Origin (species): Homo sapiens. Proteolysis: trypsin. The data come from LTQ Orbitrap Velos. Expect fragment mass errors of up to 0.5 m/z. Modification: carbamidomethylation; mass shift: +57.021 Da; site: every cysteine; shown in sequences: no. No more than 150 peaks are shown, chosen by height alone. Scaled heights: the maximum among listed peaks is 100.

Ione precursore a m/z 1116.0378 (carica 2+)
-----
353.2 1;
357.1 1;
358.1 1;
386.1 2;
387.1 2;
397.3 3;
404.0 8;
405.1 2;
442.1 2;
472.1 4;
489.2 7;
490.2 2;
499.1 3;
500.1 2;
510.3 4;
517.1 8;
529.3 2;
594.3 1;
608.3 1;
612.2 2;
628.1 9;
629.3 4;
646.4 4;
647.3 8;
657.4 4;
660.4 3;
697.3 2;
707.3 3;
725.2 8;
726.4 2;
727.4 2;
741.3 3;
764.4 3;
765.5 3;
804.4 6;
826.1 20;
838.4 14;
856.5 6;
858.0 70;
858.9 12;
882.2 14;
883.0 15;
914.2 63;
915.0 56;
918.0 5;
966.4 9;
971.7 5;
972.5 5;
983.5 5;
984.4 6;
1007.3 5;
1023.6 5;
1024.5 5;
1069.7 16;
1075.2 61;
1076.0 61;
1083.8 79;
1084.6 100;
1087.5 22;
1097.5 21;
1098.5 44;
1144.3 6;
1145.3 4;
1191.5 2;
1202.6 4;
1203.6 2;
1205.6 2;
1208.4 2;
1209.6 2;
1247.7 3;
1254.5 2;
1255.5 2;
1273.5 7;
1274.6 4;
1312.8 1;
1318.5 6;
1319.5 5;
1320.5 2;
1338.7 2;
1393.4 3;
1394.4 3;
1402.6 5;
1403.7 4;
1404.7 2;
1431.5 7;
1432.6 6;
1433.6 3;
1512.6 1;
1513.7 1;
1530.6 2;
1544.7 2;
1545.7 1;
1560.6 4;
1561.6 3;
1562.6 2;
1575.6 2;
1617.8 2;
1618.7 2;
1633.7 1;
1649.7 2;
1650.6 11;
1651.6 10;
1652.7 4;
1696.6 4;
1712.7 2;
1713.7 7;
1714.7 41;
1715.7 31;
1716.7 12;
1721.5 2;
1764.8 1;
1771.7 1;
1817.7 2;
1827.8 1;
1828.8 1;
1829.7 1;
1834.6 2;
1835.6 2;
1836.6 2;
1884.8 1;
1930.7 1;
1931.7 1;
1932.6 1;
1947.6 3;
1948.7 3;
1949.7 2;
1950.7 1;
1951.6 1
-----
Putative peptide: CGADIPSQEADK(+8.01)M(+15.99)FFLIEK(+8.01)
Probability: 99%
Calculated monoisotopic mass: 2230.0621 Da
Error: -0.5 ppm
Explained intensity: 32%
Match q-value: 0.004
Residues whose order the peaks leave open: C1-D4, P6-S7, K12-M13, E18-K19
Matched peaks:
| m/z | ion |
|---|---|
| 397.3 | y3 |
| 510.3 | y4 |
| 657.4 | y5 |
| 804.4 | y6 |
| 1087.5 | y8 |
| 1202.6 | y9 |
| 1273.5 | y10 |
| 1402.6 | y11 |
| 1530.6 | y12 |
| 1714.7 | y14 |
| 858.0 | y14++ |
| 914.2 | y15++ |
| 404.0 | b4 |
| 517.1 | b5 |
| 1144.3 | b11 |
| 1721.5 | b15 |
| 1834.6 | b16 |
| 1947.6 | b17 |
| 1069.7 | y8-H2O |
| 1255.5 | y10-H2O |
| 628.1 | y10-H2O++ |
| 1696.6 | y14-H2O |
| 386.1 | b4-H2O |
| 499.1 | b5-H2O |
| 489.2 | a5 |
| 405.1 | b4 isotope |
| 1145.3 | b11 isotope |
| 1203.6 | y9 isotope |
| 1274.6 | y10 isotope |
| 1403.7 | y11 isotope |
| 1715.7 | y14 isotope |
| 1835.6 | b16 isotope |
| 1948.7 | b17 isotope |